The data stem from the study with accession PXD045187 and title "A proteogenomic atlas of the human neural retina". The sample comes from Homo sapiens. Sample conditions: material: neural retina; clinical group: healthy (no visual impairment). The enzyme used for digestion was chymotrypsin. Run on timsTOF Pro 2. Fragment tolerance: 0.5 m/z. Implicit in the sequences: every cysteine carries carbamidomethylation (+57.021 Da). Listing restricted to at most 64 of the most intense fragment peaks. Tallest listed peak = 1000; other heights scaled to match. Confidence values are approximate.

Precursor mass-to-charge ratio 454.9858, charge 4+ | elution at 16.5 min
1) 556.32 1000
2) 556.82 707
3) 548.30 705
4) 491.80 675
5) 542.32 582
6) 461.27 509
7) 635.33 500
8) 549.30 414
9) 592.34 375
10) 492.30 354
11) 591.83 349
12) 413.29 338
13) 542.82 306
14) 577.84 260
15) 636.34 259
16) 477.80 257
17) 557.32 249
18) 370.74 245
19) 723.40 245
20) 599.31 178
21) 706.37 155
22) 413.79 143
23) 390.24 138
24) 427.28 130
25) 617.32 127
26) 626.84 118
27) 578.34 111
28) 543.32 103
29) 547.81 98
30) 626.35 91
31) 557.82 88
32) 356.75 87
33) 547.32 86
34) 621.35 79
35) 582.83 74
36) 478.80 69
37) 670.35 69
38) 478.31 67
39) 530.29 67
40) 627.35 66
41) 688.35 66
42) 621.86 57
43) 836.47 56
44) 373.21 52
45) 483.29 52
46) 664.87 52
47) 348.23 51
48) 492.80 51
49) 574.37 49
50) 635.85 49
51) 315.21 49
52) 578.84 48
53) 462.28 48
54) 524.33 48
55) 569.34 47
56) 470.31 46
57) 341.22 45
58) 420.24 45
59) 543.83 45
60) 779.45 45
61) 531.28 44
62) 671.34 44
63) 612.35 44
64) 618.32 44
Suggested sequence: RDLRAQLEEASSARSQ
ID confidence: 99%
Other candidates: none
Formula: C72H125N27O28; Calculated mass: 1815.9187 Da; Cleavages seen: 9 of 15; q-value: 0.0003; Protein match: Alpha-internexin (INA, Q16352); Organism: Homo sapiens; Peptide ends: one end was not made by the enzyme; Order not shown by the fragments: R1-A5, R14-Q16
Peak annotations:
mz,ion
370.74,b6++
373.21,y3-NH3+
390.24,y3+
427.28,b7++
461.27,y4+
462.28,y4+ isotope
491.80,b8++
524.33,b4-NH3+
547.32,b9-H2O++
548.30,y5+
556.32,b9++
591.83,b10++
612.35,b5+
617.32,y6-H2O+
626.35,b11-H2O++
635.33,y6+
688.35,y7-H2O+
706.37,y7+
723.40,b6-NH3+